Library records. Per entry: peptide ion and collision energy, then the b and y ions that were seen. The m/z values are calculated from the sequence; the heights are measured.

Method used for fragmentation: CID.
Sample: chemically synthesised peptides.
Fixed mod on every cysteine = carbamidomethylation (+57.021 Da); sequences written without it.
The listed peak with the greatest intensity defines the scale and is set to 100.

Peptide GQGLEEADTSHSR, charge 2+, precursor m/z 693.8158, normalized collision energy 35
243.109 : 12 (b3+);
262.151 : 18 (y2+);
356.193 : 9 (b4+);
387.180 : 1 (y7++);
399.210 : 15 (y3+);
451.702 : 1 (y8++);
485.235 : 7 (b5+);
486.242 : 23 (y4+);
516.223 : 2 (y9++);
563.244 : 5 (b11++);
572.765 : 24 (y10++);
587.290 : 74 (y5+);
601.276 : 92 (y11++);
606.760 : 1 (b12++);
614.278 : 10 (b6+);
665.305 : 41 (y12++);
685.315 : 100 (b7+);
702.317 : 42 (y6+);
773.354 : 66 (y7+);
800.342 : 26 (b8+);
901.390 : 4 (b9+);
902.396 : 72 (y8+);
988.422 : 3 (b10+);
1031.439 : 84 (y9+);
1125.481 : 18 (b11+);
1144.523 : 8 (y10+);
1201.544 : 30 (y11+);
1212.513 : 9 (b12+)

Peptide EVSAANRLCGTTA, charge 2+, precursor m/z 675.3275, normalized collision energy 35
191.103 : 3 (y2+);
229.118 : 6 (b2+);
292.150 : 4 (y3+);
316.150 : 4 (b3+);
349.172 : 10 (y4+);
387.187 : 6 (b4+);
421.230 : 2 (b8++);
458.225 : 10 (b5+);
482.237 : 7 (y9++);
501.245 : 6 (b9++);
509.202 : 77 (y5+);
517.756 : 13 (y10++);
561.272 : 76 (y11++);
572.267 : 15 (b6+);
580.280 : 38 (b11++);
610.806 : 11 (y12++);
622.286 : 100 (y6+);
630.804 : 75 (b12++);
728.369 : 34 (b7+);
778.388 : 29 (y7+);
841.453 : 90 (b8+);
892.431 : 51 (y8+);
963.468 : 41 (y9+);
1001.483 : 75 (b9+);
1034.505 : 11 (y10+);
1058.505 : 12 (b10+);
1121.537 : 29 (y11+);
1159.552 : 32 (b11+);
1220.605 : 1 (y12+)

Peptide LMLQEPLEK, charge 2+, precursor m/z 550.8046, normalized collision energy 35
245.132 : 33 (b2+);
276.155 : 1 (y2+);
308.171 : 1 (y5++);
358.216 : 10 (b3+);
372.200 : 3 (y6++);
389.239 : 3 (y3+);
428.742 : 47 (y7++);
486.274 : 30 (b4+);
486.292 : 30 (y4+);
494.263 : 12 (y8++);
615.317 : 33 (b5+);
615.335 : 33 (y5+);
712.370 : 5 (b6+);
743.393 : 41 (y6+);
825.454 : 5 (b7+);
856.477 : 100 (y7+);
954.496 : 11 (b8+);
987.518 : 5 (y8+)